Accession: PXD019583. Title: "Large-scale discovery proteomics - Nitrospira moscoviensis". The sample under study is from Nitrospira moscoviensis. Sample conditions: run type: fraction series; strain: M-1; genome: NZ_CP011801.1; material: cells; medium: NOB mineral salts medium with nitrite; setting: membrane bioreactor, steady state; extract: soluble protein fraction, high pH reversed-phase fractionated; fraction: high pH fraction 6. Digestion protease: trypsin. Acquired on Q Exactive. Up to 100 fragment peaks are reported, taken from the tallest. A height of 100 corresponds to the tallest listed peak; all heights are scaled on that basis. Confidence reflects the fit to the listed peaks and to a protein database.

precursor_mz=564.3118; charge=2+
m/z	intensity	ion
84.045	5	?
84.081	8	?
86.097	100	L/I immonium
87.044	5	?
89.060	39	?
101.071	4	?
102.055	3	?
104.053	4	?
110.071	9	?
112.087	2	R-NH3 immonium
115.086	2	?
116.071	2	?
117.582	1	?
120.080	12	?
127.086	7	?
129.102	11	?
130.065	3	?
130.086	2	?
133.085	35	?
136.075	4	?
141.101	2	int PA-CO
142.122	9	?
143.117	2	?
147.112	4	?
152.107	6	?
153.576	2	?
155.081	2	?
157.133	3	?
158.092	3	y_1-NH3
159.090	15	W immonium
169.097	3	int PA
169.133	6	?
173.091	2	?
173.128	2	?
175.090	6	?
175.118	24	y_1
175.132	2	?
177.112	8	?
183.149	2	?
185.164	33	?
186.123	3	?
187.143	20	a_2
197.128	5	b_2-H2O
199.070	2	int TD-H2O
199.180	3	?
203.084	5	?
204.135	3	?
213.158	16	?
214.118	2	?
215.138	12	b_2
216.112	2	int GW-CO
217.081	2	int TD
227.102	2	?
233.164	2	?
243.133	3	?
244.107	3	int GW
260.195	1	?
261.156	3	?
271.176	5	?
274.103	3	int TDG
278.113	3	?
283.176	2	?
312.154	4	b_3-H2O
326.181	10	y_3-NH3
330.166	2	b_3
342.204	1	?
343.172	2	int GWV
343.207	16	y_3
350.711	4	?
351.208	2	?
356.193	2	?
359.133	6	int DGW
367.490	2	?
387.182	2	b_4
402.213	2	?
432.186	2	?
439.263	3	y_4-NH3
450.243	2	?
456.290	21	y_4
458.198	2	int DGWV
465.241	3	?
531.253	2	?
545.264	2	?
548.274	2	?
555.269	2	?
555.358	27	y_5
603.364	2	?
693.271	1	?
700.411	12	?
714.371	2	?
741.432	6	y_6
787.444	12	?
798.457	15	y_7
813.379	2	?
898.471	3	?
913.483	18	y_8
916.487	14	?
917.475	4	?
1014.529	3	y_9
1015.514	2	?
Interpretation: LTDGWVLPAR (99%)
Chemical formula: C52H82N14O14 | Calculated monoisotopic mass: 1126.6135 Da | Intensity explained: 47% | Cleavages seen: 8 of 9 | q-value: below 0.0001 | Protein: Transcription-repair-coupling factor (mfd, A0A0K2GJ73) | Precursor neutral mass: 1126.609 Da | Order taken from the database: P8-A9
Another precursor seems to contribute: VLESPALLMR/2 at m/z 564.82, with 213.158 (b_2), 603.364 (y_5), 700.411 (y_6), 787.444 (y_7), 916.487 (y_8)